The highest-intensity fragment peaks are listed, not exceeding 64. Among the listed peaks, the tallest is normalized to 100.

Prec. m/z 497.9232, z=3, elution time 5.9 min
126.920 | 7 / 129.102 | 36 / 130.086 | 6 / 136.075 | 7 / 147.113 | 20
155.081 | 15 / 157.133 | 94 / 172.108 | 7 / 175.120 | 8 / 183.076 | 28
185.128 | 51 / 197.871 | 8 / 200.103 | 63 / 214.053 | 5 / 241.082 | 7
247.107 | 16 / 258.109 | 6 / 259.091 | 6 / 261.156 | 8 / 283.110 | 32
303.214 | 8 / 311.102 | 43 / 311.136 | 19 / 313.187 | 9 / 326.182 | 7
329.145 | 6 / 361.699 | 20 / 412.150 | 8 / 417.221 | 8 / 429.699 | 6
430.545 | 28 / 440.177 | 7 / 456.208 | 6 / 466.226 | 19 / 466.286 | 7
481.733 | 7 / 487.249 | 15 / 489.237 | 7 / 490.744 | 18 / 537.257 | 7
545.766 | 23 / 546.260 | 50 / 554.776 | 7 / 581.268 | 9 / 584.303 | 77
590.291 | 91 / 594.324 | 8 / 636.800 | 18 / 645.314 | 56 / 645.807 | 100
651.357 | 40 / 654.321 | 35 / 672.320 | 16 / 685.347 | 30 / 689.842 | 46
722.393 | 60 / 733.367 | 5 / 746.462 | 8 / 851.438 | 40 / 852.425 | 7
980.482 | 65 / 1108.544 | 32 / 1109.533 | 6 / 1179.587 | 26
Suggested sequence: LAQAQEEAGQYRK
Match probability: 0.99
Mods: none; Elemental formula: C63H102N20O22; Calculated mass: 1490.7478 Da; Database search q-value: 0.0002; Neutral mass: 1490.748 Da; Stretches of unproven order: G9-Y11
Annotation: 129.10 y1-H2O; 130.09 y1-NH3; 136.08 Imm-Y; 147.11 y1; 157.13 a2; 172.11 int. AQ-CO; 185.13 b2; 200.10 int. AQ; 241.08 int. EE-H2O; 258.11 int. QE; 259.09 int. EE; 303.21 y2; 311.14 int. AQE-H2O; 313.19 b3; 326.18 y5++; 329.15 int. AQE; 361.70 y6++; 417.22 y7-H2O++; 481.73 y8-H2O++; 490.74 y8++; 545.77 y9-H2O++; 546.26 y9-NH3++; 554.78 y9++; 590.29 y10++; 645.31 y11-H2O++; 645.81 y11-NH3++; 651.36 y5; 654.32 y11++; 689.84 y12++; 722.39 y6; 851.44 y7; 980.48 y8; 1108.54 y9; 1179.59 y10

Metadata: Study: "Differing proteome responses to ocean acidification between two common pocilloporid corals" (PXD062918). This sample is of Stylophora pistillata origin. Digestion was done with trypsin. Ion dissociation was performed by HCD.